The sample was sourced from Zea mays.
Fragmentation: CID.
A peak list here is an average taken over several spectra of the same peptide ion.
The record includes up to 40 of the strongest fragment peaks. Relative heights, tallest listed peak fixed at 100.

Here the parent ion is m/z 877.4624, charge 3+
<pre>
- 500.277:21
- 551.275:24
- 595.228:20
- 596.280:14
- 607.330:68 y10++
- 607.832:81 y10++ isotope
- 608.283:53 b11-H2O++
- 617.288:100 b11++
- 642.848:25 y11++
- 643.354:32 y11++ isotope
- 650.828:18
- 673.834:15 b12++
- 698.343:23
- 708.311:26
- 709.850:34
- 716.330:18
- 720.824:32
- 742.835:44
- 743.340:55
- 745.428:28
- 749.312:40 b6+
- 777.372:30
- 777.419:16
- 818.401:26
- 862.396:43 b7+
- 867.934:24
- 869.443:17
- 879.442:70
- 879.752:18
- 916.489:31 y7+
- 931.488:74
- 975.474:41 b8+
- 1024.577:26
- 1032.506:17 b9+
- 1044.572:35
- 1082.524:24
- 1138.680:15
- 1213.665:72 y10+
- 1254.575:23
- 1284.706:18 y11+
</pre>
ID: RNDTFDLLGNSLAPSIYGHLWIK
Confidence in the match: 0.90
Molecular formula: C121H184N32O34 | Monoisotopic mass: 2629.3653 Da | Residues whose order the peaks leave open: R1-D6, N10-S11, P14-I16, Y17-K23